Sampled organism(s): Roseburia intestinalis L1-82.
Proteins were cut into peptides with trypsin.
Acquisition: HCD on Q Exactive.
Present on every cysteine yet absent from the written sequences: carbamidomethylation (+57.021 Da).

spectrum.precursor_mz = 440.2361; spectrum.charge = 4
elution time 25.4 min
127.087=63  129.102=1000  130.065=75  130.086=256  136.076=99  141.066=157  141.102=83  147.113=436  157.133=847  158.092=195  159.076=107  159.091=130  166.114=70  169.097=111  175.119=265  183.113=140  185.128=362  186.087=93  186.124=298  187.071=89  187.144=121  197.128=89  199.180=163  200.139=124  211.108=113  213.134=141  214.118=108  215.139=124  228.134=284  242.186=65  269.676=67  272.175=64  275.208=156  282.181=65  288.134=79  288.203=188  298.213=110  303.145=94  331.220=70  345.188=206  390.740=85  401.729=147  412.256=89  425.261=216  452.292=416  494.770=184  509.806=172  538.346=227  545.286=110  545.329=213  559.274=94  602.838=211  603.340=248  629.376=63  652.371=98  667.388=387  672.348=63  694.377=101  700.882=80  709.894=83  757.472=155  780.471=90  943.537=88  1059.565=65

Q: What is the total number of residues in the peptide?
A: Length: 15 residues.

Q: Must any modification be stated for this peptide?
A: No, none to report.

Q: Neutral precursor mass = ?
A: 1756.915 Da, obtained as 4 × (m/z − 1.00728).

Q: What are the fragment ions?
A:
175.119,y1+
288.203,y2+
425.261,y3+
213.134,y3++
538.346,y4+
269.676,y4++
667.388,y5+
780.471,y6+
390.740,y6++
700.882,y11++
186.087,b2+
158.092,a2+

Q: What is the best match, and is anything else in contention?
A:
1. NATAKFDETIELHIR (99%)

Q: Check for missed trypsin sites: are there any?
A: 1, C-terminal to K5.

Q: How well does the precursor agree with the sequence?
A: The mass error is +2.6 ppm, as the calculated m/z is 440.2350.

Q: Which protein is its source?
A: Large ribosomal subunit protein uL1 (rplA, C7G6S5), residues 32 to 46.